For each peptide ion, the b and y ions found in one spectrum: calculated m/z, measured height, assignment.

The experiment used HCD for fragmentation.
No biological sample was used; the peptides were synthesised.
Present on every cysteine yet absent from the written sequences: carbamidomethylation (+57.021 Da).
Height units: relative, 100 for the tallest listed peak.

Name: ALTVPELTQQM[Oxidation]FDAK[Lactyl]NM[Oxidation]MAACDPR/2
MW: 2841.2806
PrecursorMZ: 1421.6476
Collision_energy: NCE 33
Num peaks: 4
175.119 12 y1
185.128 8 b2
272.172 100 y2
286.176 17 b3

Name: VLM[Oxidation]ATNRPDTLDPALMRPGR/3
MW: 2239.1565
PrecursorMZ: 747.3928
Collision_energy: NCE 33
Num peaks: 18
175.119 2 y1
213.160 3 b2
329.193 2 y3
360.195 1 b3
365.213 1 y6(2+)
400.732 1 y7(2+)
449.258 100 y8(2+)
485.294 1 y4
613.837 4 y11(2+)
616.335 1 y5
719.877 2 y13(2+)
729.419 1 y6
897.509 4 y8
905.473 1 y16(2+)
940.992 1 y17(2+)
1014.504 3 b9
1014.509 3 y18(2+)
1343.662 12 b12

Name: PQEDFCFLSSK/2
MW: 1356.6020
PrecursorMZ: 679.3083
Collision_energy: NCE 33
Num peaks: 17
147.113 50 y1
226.119 100 b2
234.145 33 y2
321.177 67 y3
355.161 27 b3
434.261 35 y4
444.718 3 y7(2+)
470.188 26 b4
581.329 32 y5
617.257 9 b5
741.360 36 y6
777.287 13 b6
888.428 38 y7
924.356 9 b7
1003.455 55 y8
1132.498 98 y9
1260.557 34 y10

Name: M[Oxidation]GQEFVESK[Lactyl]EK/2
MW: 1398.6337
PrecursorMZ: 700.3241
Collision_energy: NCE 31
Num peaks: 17
147.113 29 y1
205.064 46 b2
276.155 28 y2
333.123 65 b3
462.165 26 b4
476.271 24 y3
534.266 1 y8(2+)
563.304 76 y4
609.234 8 b5
692.346 99 y5
708.302 6 b6
791.415 68 y6
837.345 3 b7
938.483 100 y7
1067.526 94 y8
1195.584 10 y9
1252.606 33 y10

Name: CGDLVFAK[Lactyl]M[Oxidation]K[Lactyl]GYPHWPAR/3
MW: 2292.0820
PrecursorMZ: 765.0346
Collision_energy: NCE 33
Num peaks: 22
175.119 29 y1
246.156 4 y2
333.677 4 y5(2+)
343.209 98 y3
382.204 4 y6(2+)
492.246 2 y8(2+)
529.288 44 y4
592.304 3 y9(2+)
665.822 7 y10(2+)
666.347 9 y5
763.400 100 y6
765.852 1 b12(2+)
765.880 15 y11(2+)
801.398 13 y12(2+)
874.932 21 y13(2+)
924.467 6 y14(2+)
926.463 14 y7
983.485 47 y8
1183.601 30 y9
1330.636 13 y10
1530.752 3 y11
1601.789 3 y12

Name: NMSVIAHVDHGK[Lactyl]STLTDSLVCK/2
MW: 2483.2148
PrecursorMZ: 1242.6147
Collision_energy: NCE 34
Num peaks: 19
147.113 23 y1
246.091 100 b2
333.123 40 b3
432.191 49 b4
545.275 22 b5
616.312 17 b6
681.335 19 b12(2+)
724.851 19 b13(2+)
753.371 65 b7
775.375 17 b14(2+)
852.440 46 b8
939.954 36 b17(2+)
967.467 50 b9
983.470 21 b18(2+)
1104.526 31 b10
1161.547 19 b11
1361.663 35 b12
1448.695 19 b13
1878.901 20 b17

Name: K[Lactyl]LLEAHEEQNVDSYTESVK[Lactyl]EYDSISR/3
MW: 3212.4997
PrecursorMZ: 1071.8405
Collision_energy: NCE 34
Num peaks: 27
175.119 32 y1
262.151 15 y2
314.207 26 b2
375.235 8 y3
427.292 16 b3
462.267 52 y4
575.791 14 b9(2+)
577.294 21 y5
632.812 27 b10(2+)
682.346 12 b11(2+)
740.357 51 y6
764.430 10 b6
869.400 67 y7
893.473 18 b7
1022.515 22 b8
1069.516 100 y8
1073.003 16 b18(2+)
1150.574 18 b9
1168.584 30 y9
1237.582 11 b20(2+)
1255.616 54 y10
1264.617 28 b10
1363.685 20 b11
1384.659 31 y11
1478.712 17 b12
1485.707 25 y12
1735.802 6 y14

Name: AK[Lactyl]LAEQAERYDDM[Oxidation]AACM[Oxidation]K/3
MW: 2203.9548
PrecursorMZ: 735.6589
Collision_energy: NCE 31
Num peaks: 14
147.113 29 y1
272.160 100 b2
294.148 7 y2
385.245 24 b3
456.282 4 b4
457.235 7 b8(2+)
568.706 1 y9(2+)
585.324 5 b5
674.331 1 b11(2+)
713.383 3 b6
810.826 1 y13(2+)
913.463 4 b8
956.414 1 b16(2+)
1609.716 1 b13

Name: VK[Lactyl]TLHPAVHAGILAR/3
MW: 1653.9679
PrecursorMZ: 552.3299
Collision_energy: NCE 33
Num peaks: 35
175.119 13 y1
201.123 2 b3(2+)
246.156 3 y2
300.192 27 b2
326.195 2 b5(2+)
359.240 4 y3
369.224 24 y7(2+)
374.721 1 b6(2+)
401.239 15 b3
410.240 6 b7(2+)
418.759 4 y8(2+)
454.277 3 y9(2+)
459.774 2 b8(2+)
472.324 3 y4
502.804 45 y10(2+)
528.303 4 b9(2+)
529.346 35 y5
563.822 2 b10(2+)
571.333 22 y11(2+)
592.333 2 b11(2+)
600.383 49 y6
627.875 2 y12(2+)
648.875 1 b12(2+)
651.382 13 b5
678.399 21 y13(2+)
737.442 29 y7
748.435 1 b6
778.457 19 y14(2+)
819.472 9 b7
836.510 12 y8
907.547 12 y9
918.541 13 b8
1004.600 100 y10
1141.659 3 y11
1254.743 1 y12

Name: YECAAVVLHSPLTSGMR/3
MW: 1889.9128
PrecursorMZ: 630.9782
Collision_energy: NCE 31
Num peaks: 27
175.119 100 y1
293.113 56 b2
306.159 7 y2
363.181 18 y3
381.202 6 y7(2+)
424.718 1 y8(2+)
450.213 21 y4
453.144 12 b3
493.248 23 y9(2+)
522.253 3 b9(2+)
549.790 4 y10(2+)
551.261 23 y5
565.769 11 b10(2+)
599.324 2 y11(2+)
648.858 9 y12(2+)
664.345 7 y6
684.377 6 y13(2+)
694.286 10 b6
761.397 52 y7
793.355 2 b7
799.911 9 y15(2+)
848.429 46 y8
864.432 27 y16(2+)
906.439 30 b8
985.488 37 y9
1098.572 23 y10
1197.641 11 y11